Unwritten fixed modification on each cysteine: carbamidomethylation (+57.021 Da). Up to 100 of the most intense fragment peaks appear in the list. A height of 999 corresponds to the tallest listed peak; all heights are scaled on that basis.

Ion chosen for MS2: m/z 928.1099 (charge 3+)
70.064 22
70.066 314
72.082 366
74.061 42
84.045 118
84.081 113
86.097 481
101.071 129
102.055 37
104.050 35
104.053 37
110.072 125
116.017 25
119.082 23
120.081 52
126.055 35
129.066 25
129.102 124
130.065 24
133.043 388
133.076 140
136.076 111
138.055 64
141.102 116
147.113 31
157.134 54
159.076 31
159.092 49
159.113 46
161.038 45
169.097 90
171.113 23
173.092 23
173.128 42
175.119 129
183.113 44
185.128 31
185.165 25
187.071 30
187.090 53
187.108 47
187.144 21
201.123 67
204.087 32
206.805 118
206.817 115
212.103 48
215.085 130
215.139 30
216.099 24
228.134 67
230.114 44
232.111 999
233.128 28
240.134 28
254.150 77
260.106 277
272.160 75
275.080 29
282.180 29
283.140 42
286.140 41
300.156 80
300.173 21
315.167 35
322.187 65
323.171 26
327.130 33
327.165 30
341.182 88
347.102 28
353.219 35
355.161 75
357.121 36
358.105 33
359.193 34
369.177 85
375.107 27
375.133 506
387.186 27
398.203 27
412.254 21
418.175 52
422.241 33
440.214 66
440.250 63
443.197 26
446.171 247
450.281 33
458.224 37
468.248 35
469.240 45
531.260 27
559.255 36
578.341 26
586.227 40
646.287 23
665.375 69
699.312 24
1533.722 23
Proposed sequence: CVDALSAISVQTATCNPEAESQKFR [0.90]
Modifications: only the fixed ones
Mass error: +0.6 ppm
Cleavages seen: 10 of 24
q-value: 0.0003
Source protein: Macrophage mannose receptor 1 (Mrc1, Q61830)
Protein positions: 35-59
Species: Mus musculus
Observed mass: 2781.308 Da
Identified fragments:
  70.066 Imm-P
  72.082 Imm-V
  74.061 Imm-T
  84.045 Imm-E-H2O
  84.081 Imm-K-NH3
  86.097 Imm-L/I
  101.071 Imm-Q
  102.055 Imm-E
  120.081 Imm-F
  133.043 a(1)
  157.134 internal-AL-CO
  159.076 internal-SA
  159.113 internal-SV-CO
  169.097 internal-SV-H2O
  173.092 internal-TA
  173.128 internal-LS-CO
  175.119 y(1)
  183.113 internal-LS-H2O
  185.128 internal-AL
  187.071 internal-DA
  187.108 internal-SV
  201.123 internal-LS
  212.103 internal-NP
  216.099 internal-SQ
  228.134 internal-VQ
  230.114 internal-QT
  232.111 a(2)
  254.150 internal-ALS-H2O
  260.106 b(2)
  272.160 internal-ALS
  275.080 internal-CN
  286.140 internal-VDA
  300.156 internal-DAL
  315.167 internal-SVQ
  322.187 y(2)
  357.121 b(3)-H2O
  359.193 internal-SAIS
  375.133 b(3)
  387.186 internal-DALS
  418.175 a(4)
  446.171 b(4)
  450.281 y(3)
  531.260 a(5)
  559.255 b(5)
  578.341 y(4)
  646.287 b(6)
  665.375 y(5)
  699.312 b(7)-H2O

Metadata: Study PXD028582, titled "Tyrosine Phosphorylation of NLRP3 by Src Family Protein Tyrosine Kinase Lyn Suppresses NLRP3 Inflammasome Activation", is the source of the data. The sample derives from Mus musculus. The study asks how the NLRP3 inflammasome is regulated, focusing on tyrosine phosphorylation of NLRP3 by the Src family kinase Lyn after inflammasome stimulation. Mass spectrometry was used to map phosphorylation sites on NLRP3, identifying Tyr918. Only one run is deposited, apparently from ATP-stimulated material. Digestion enzyme: trypsin. The instrument used was Q Exactive HF.